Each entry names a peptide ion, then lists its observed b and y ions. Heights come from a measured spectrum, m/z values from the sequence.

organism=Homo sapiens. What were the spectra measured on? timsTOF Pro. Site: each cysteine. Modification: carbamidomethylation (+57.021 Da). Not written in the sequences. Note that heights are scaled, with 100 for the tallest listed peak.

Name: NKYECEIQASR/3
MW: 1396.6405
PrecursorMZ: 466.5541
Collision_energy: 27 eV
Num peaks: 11
262.151 40 y2+
333.188 27 y3+
406.208 39 b3+
461.247 100 y4+
533.237 32 b8++
535.251 46 b4+
574.331 76 y5+
578.259 37 y9++
695.282 41 b5+
703.373 51 y6+
824.324 32 b6+

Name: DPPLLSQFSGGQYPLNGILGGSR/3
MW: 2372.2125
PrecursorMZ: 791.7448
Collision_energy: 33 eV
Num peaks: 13
376.194 41 y4+
423.224 42 b4+
489.278 52 y5+
536.308 26 b5+
573.817 49 y11++
659.383 100 y7+
666.357 29 y13++
751.398 22 b7+
773.426 5 y8+
898.467 39 b8+
983.563 35 y10+
1146.627 25 y11+
1227.600 14 b12+

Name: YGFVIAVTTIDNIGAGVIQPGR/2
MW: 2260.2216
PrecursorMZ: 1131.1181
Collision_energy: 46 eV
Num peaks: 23
221.092 67 b2+
329.193 88 y3+
368.160 68 b3+
457.252 56 y4+
467.229 38 b4+
570.336 100 y5+
580.313 40 b5+
651.350 64 b6+
669.404 29 y6+
726.426 60 y7+
750.419 63 b7+
797.463 40 y8+
851.466 24 b8+
854.484 17 y9+
952.514 31 b9+
1081.611 36 y11+
1180.625 36 b11+
1196.638 36 y12+
1294.668 55 b12+
1309.722 9 y13+
1407.752 26 b13+
1511.818 51 y15+
1610.886 31 y16+

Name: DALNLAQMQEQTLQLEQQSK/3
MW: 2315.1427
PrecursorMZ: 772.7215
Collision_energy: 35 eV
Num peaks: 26
234.145 59 y2+
300.155 39 b3+
362.203 38 y3+
414.198 53 b4+
430.727 46 y7++
487.269 29 y8++
490.262 29 y4+
527.282 89 b5+
598.320 34 b6+
601.822 29 y10++
619.305 100 y5+
726.378 66 b7+
730.373 17 y12++
732.389 42 y6+
795.893 40 y13++
857.419 23 b8+
860.447 17 y7+
895.441 23 y15++
951.983 31 y16++
973.531 26 y8+
985.477 27 b9+
1074.579 52 y9+
1202.638 59 y10+
1242.578 22 b11+
1343.626 21 b12+
1590.779 13 y13+

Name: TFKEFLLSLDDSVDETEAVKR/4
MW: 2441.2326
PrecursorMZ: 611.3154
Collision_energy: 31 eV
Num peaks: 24
303.214 43 y2+
377.218 28 b3+
402.282 50 y3+
506.261 37 b4+
523.777 45 y9++
602.362 41 y5+
624.807 100 y11++
653.329 78 b5+
682.320 97 y12++
703.410 40 y6+
738.862 35 y13++
748.388 60 b13++
766.413 54 b6+
782.378 39 y14++
832.452 23 y7+
838.921 56 y15++
879.497 20 b7+
947.479 67 y8+
966.529 36 b8+
1046.548 23 y9+
1133.580 58 y10+
1134.568 30 b20++
1248.607 30 y11+
1363.634 39 y12+

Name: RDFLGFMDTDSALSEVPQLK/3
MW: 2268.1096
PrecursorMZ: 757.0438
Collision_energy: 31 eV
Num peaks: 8
485.308 32 y4+
678.798 100 b12++
713.419 16 y6+
736.378 49 b6+
800.451 48 y7+
867.418 40 b7+
913.535 50 y8+
1083.493 45 b9+

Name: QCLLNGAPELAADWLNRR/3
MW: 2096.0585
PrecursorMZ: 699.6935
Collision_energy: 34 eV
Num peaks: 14
402.181 47 b3+
430.230 28 y6++
515.265 47 b4+
629.308 49 b5+
670.857 54 y11++
706.376 9 y12++
734.886 73 y13++
744.426 14 y5+
791.908 60 y14++
848.450 56 y15++
904.992 14 y16++
985.007 100 y17++
1001.528 44 y8+
1114.612 44 y9+

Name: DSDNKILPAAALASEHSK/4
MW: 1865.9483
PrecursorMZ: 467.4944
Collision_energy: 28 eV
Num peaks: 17
234.145 39 y2+
318.093 48 b3+
371.204 57 y3+
432.136 81 b4+
442.230 64 b8++
500.246 30 y4+
513.267 16 b10++
541.285 65 y11++
560.231 44 b5+
587.278 25 y5+
605.327 48 b12++
658.315 45 y6+
673.315 53 b6+
771.400 100 y7+
786.399 65 b7+
842.437 44 y8+
913.474 46 y9+

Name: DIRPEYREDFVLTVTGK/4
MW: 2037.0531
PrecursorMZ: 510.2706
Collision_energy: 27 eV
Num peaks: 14
204.134 25 y2+
229.118 19 b2+
305.182 28 y3+
385.219 20 b3+
404.250 22 y4+
505.298 31 y5+
530.265 41 b8++
587.778 25 b9++
611.315 22 b5+
618.382 29 y6+
661.312 100 b10++
710.846 38 b11++
767.388 23 b12++
817.912 22 b13++

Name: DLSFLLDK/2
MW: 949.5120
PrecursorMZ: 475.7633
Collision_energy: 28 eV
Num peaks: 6
262.140 87 y2+
375.224 39 y3+
488.308 61 y4+
635.376 100 y5+
722.408 89 y6+
835.492 32 y7+

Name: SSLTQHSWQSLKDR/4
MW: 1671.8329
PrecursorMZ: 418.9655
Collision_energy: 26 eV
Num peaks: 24
266.166 7 y4++
288.155 5 b3+
290.146 21 y2+
309.682 10 y5++
371.180 10 b7++
389.203 5 b4+
418.241 36 y3+
464.220 4 b8++
510.267 8 y8++
517.262 14 b5+
528.249 5 b9++
531.325 29 y4+
571.765 12 b10++
578.797 51 y9++
618.357 100 y5+
642.826 7 y10++
654.321 4 b6+
693.350 11 y11++
741.353 4 b7+
746.416 36 y6+
927.432 3 b8+
932.495 40 y7+
1019.527 23 y8+
1156.586 8 y9+

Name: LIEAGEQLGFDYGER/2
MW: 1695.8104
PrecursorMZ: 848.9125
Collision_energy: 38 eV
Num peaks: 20
227.175 40 b2+
356.218 53 b3+
361.183 45 y3+
427.255 40 b4+
484.277 29 b5+
524.246 51 y4+
613.319 18 b6+
639.273 33 y5+
741.378 33 b7+
786.342 18 y6+
843.363 100 y7+
854.462 53 b8+
911.483 30 b9+
956.447 32 y8+
1084.506 33 y9+
1173.579 30 b11+
1213.548 42 y10+
1270.570 24 y11+
1341.607 16 y12+
1470.650 7 y13+